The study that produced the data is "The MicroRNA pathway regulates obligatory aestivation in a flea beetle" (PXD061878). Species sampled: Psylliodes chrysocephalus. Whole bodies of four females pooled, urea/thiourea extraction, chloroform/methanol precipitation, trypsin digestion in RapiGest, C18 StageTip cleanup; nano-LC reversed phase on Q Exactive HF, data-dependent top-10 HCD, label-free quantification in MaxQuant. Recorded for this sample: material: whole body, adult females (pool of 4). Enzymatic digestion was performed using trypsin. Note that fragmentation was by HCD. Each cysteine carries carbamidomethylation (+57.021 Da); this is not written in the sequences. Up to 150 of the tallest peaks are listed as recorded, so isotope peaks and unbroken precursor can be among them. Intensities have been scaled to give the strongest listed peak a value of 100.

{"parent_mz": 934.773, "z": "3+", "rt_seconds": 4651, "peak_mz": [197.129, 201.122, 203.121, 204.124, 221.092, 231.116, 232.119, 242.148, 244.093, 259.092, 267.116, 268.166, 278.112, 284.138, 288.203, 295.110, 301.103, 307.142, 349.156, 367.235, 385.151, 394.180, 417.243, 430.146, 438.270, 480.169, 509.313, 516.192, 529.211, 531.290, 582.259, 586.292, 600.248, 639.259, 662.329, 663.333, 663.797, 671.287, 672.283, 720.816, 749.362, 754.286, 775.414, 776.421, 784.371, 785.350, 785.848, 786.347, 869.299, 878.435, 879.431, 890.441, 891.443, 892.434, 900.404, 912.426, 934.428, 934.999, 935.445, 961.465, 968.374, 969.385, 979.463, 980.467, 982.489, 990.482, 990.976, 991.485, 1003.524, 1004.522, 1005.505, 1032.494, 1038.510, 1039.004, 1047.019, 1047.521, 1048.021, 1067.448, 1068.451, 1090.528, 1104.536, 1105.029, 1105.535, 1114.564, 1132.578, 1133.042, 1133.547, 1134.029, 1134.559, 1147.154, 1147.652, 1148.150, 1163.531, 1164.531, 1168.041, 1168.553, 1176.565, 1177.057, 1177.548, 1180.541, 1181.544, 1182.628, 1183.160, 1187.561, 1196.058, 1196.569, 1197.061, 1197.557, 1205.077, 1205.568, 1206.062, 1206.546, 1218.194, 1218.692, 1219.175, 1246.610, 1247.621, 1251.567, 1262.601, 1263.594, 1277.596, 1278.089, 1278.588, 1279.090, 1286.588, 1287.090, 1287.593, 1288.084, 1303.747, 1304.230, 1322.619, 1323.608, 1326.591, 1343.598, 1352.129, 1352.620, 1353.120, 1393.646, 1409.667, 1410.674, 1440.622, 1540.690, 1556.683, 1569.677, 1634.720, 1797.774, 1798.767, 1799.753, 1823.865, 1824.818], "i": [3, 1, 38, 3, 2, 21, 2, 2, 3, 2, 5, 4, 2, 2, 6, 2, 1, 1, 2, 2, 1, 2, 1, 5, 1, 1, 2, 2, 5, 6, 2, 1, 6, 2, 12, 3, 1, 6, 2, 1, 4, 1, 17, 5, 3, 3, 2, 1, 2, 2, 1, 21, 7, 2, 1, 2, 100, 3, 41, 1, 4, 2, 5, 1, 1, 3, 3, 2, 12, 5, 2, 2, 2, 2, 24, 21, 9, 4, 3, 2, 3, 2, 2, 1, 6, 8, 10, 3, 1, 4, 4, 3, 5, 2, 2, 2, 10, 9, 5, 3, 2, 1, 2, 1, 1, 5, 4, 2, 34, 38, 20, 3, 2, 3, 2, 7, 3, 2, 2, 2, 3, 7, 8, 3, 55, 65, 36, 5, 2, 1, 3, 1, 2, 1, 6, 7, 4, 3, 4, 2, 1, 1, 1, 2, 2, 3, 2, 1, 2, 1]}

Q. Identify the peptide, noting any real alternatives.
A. VMYGSGDLRPWMYNELDIMNELR
Conf.: 0.99

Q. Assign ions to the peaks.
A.
  1287.090 y21++ 13C
  1286.588 y21++
  1205.568 y20++ 13C
  203.121 a2
  1287.593 y21++ 13C2
  1205.077 y20++
  1047.019 y16++
  231.116 b2
  1047.521 y16++ 13C
  890.441 y7
  1206.062 y20++ 13C2
  775.414 y6
  1003.524 y8
  662.329 y5
  1176.565 y19++
  1133.547 y18++ 13C
  1048.021 y16++ 13C2
  1177.057 y19++ 13C
  1133.042 y18++
  1278.588 y21-NH3++ 13C
  891.443 y7 13C
  1278.089 y21-NH3++
  1352.620 y22++ 13C
  1246.610 y10
  1132.578 y9
  288.203 y2
  1352.129 y22++
  531.290 y4
  267.116 internal MY-CO
  1004.522 y8 13C
  979.463 b9
  776.421 y6 13C
  1288.084 y21++ 13C3
  1196.569 y20-NH3++
  1353.120 y22++ 13C2
  1197.061 y20-NH3++ 13C
  1409.667 y11
  990.976 y15++ 13C
  1393.646 b12
  1277.596 y21-H2O++
  1279.090 y21-NH3++ 13C2
  1104.536 y17++
  204.124 a2 13C
  244.093 internal NE
  1247.621 y10 13C
  663.333 y5 13C
  990.482 y15++
  1823.865 y14
  1105.029 y17++ 13C
  1262.601 b11
  1410.674 y11 13C
  221.092 internal YG
  912.426 y14++
  295.110 internal MY
  394.180 b3
  232.119 b2 13C
  1039.004 y16-NH3++ 13C
  284.138 internal PW
  278.112 internal YN
  1263.594 b11 13C
  1105.535 y17++ 13C2
  1038.510 y16-NH3++
  1168.041 y19-NH3++
  1168.553 y19-NH3++ 13C
  991.485 y15++ 13C2
  1197.557 y20-NH3++ 13C2
  1114.564 y9-H2O
  980.467 b9 13C
  1343.598 y22-NH3++
  961.465 b9-H2O
  1540.690 y12
  1196.058 y20-H2O++
  417.243 y3
  1556.683 b13
  900.404 b15++